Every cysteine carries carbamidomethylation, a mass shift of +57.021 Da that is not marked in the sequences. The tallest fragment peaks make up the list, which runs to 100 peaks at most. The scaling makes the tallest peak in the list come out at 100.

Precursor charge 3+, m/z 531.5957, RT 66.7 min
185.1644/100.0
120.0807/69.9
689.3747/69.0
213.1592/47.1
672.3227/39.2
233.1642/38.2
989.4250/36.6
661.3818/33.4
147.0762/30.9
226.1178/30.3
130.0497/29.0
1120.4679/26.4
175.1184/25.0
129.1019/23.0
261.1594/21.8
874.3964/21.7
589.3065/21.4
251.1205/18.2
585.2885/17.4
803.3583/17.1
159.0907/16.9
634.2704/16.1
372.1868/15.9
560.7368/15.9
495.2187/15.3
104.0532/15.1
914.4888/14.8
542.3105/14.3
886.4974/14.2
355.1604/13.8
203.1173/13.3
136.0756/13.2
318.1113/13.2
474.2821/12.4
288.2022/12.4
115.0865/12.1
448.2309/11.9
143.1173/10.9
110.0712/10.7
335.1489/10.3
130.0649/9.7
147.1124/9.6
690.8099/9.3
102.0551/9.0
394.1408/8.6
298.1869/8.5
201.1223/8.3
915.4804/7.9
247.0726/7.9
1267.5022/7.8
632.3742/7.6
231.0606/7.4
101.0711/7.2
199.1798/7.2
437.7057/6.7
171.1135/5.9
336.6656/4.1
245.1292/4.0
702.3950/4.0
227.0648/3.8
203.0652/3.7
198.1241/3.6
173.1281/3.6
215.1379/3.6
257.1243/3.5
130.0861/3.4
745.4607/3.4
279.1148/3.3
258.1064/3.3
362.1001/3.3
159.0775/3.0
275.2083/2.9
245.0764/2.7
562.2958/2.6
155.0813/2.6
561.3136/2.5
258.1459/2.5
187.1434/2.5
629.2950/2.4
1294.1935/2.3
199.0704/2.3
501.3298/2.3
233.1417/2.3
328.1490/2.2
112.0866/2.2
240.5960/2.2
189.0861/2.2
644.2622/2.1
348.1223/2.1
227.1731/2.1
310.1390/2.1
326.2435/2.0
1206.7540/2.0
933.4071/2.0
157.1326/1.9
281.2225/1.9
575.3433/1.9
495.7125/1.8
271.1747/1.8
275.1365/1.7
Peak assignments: 104.0532 immonium M, 110.0712 immonium H, 112.0866 immonium R-NH3, 120.0807 immonium F, 175.1184 y1, 185.1644 a2, 213.1592 b2, 233.1642 int LF-CO, 247.0726 int MD, 251.1205 int FM-CO, 261.1594 int LF, 279.1148 int FM, 318.1113 int MDA, 326.2435 b3, 328.1490 y5-NH3 2+, 335.1489 y2, 336.6656 y5 2+, 394.1408 int FMD, 437.7057 y7 2+, 448.2309 y3, 495.2187 y8 2+, 560.7368 y9 2+, 585.2885 y4, 634.2704 y10 2+, 672.3227 y5, 690.8099 y11 2+, 803.3583 y6, 874.3964 y7, 989.4250 y8, 1120.4679 y9
Proposed sequence: LVLFMDAMSHICR (99%)
PTMs: only the fixed ones
Theoretical neutral mass: 1591.7673 Da
Share of listed intensity explained: 51%
Order not shown by the fragments: L1-V2

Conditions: Material from Homo sapiens was analysed. Conditions of this sample: material: ejaculated spermatozoa. Digestion enzyme: trypsin. Peptides were fragmented with HCD.